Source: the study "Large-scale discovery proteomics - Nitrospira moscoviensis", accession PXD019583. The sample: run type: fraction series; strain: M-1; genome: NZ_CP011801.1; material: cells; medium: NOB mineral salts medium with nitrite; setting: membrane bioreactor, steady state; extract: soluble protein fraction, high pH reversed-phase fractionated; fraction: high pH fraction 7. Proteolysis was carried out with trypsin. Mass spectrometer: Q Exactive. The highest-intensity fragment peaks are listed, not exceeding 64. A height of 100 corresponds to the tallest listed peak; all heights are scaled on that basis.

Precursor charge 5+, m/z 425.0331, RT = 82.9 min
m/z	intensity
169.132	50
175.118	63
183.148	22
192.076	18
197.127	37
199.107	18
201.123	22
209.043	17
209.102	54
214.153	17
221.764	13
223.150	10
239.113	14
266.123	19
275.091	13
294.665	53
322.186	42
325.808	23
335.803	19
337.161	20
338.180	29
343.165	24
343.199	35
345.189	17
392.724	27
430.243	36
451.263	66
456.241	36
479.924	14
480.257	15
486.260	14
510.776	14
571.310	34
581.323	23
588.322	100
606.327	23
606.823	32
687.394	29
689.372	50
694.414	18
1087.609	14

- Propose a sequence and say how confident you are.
  KVDLDLAHQIEGLTHLYR
Probability: 99%

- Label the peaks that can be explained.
  m/z 175.12: y1+ +R
m/z 338.18: y2+ +Y
m/z 451.26: y3+ +L
m/z 588.32: y4+ +H
m/z 294.67: y4++
m/z 689.37: y5+ +T
m/z 345.19: y5++
m/z 430.24: y7++ +GL
m/z 456.24: y11+++
m/z 479.92: y12+++ +A
m/z 343.20: b3+ +KVD
m/z 571.31: b5+ +LD
m/z 510.78: b9++
m/z 392.72: y6-H2O++
m/z 606.33: y10-H2O++
m/z 606.82: y10-NH3++
m/z 209.10: int AH
m/z 239.11: int TH
m/z 266.12: int HQ
m/z 322.19: int LAH
m/z 337.16: int AHQ
m/z 480.26: y12+++ isotope

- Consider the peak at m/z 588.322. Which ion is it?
  Identity of m/z 588.322: y4+ - the last 4 residues (HLYR), charge 1+.